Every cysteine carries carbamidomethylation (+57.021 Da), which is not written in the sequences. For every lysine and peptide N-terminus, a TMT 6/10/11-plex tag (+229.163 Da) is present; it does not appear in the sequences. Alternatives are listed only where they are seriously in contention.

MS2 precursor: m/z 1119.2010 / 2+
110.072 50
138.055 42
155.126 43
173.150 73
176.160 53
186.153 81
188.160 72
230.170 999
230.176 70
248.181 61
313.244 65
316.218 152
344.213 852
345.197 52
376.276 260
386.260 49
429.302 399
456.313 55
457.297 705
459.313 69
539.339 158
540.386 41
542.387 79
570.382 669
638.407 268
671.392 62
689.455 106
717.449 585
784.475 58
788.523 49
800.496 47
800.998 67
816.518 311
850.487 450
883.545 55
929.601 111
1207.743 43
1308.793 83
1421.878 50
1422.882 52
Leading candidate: NILFVITKPDVYK
Confidence in the match: 99%
Monoisotopic mass: 2236.3804 Da | Error: +3.2 ppm | Cleavages seen: 11 of 12 | Precursor neutral mass: 2236.387 Da | Stretches of unproven order: P9-D10
Fragment matches: 230.170 (intact tag) | 316.218 (a_1) | 344.213 (b_1) | 376.276 (y_1) | 429.302 (a_2) | 457.297 (b_2) | 459.313 (TK internal) | 539.339 (y_2) | 542.387 (a_3) | 570.382 (b_3) | 638.407 (y_3) | 671.392 (TKPD internal) | 689.455 (a_4) | 717.449 (b_4) | 788.523 (a_5) | 800.496 (b_10²⁺) | 800.998 (b_10²⁺ isotope) | 816.518 (b_5) | 850.487 (y_5) | 929.601 (b_6) | 1207.743 (y_6) | 1308.793 (y_7) | 1421.878 (y_8) | 1422.882 (y_8 isotope)

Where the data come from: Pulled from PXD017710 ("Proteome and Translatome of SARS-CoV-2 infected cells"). The sample was prepared from Homo sapiens. Conditions of this sample: run type: fraction series; material: cells; fraction: 8. Digestion of the proteins employed trypsin. MS/MS on Q Exactive HF, fragmentation by HCD.